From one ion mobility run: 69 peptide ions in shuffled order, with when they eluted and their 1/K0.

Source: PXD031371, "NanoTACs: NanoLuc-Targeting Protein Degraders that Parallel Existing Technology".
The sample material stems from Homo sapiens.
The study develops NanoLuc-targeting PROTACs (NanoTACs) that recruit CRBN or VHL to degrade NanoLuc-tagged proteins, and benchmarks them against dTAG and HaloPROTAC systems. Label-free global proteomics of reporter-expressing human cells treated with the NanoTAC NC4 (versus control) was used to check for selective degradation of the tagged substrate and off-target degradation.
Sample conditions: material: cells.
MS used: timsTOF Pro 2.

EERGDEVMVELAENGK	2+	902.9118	66.9	1.071
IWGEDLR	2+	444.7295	59.8	0.800
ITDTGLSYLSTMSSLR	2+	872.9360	95.2	1.088
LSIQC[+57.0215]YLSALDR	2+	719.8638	98.4	0.994
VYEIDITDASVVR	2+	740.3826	85.0	0.997
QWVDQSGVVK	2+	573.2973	52.3	0.871
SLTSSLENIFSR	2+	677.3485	97.4	0.960
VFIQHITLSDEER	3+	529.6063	66.5	0.778
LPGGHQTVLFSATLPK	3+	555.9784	75.8	0.844
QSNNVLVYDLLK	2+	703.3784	92.3	0.981
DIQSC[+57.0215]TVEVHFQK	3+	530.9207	59.4	0.806
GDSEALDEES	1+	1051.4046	40.8	1.417
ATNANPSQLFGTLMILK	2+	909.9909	107.2	1.123
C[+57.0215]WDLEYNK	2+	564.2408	61.0	0.871
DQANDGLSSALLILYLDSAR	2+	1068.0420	114.0	1.203
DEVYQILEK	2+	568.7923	73.3	0.890
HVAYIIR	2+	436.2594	39.1	0.829
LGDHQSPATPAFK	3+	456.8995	42.8	0.728
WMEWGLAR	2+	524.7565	83.9	0.853
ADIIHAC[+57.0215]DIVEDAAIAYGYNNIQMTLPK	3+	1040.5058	108.9	1.094
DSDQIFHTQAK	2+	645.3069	40.6	0.944
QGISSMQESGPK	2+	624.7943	39.2	0.887
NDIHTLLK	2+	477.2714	43.8	0.810
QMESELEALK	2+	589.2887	62.6	0.949
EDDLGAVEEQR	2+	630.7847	48.4	0.899
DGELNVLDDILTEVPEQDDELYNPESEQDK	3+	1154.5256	113.9	1.099
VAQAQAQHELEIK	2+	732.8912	41.7	1.046
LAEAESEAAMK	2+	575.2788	39.8	0.865
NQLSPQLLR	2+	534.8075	58.2	0.855
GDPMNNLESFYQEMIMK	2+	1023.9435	111.1	1.166
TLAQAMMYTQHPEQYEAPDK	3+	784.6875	71.0	0.931
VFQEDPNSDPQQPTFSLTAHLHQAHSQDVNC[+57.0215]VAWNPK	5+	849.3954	82.7	1.021
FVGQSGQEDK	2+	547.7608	13.5	0.853
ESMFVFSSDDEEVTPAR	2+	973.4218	88.4	1.108
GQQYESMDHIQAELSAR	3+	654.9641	68.1	0.848
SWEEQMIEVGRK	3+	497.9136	68.7	0.775
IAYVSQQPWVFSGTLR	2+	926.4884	96.0	1.102
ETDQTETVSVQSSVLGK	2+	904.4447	63.2	1.097
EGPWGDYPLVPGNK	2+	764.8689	87.1	1.006
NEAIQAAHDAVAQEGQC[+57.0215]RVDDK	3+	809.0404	55.4	0.994
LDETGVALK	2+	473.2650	47.8	0.812
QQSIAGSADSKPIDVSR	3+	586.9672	45.8	0.863
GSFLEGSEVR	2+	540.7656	53.6	0.833
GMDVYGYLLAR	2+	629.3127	92.8	0.947
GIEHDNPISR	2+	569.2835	37.7	0.873
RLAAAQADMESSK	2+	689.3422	34.1	0.933
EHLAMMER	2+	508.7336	38.5	0.826
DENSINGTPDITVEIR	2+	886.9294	82.3	1.047
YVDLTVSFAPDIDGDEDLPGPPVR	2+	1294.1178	105.0	1.300
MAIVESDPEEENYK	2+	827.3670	60.5	1.044
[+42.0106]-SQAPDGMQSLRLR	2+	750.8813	51.1	1.032
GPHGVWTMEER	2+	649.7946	47.5	0.923
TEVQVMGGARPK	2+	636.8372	37.6	0.941
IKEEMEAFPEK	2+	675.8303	49.1	0.931
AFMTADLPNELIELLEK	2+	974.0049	116.8	1.165
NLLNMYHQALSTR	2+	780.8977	77.2	1.059
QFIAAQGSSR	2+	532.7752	37.1	0.835
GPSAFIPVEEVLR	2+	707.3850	95.8	0.978
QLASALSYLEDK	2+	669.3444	84.3	0.976
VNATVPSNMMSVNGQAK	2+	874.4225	62.2	1.072
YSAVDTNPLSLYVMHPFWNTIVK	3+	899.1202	110.6	1.031
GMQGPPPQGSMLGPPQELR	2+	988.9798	75.2	1.125
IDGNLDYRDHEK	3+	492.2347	37.3	0.759
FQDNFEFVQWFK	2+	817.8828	107.2	1.045
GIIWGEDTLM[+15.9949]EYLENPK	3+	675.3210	110.1	0.920
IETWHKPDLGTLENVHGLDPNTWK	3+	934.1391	89.7	1.103
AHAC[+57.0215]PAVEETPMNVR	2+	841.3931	47.6	1.024
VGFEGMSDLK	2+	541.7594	67.2	0.863
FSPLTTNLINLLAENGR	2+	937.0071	109.4	1.134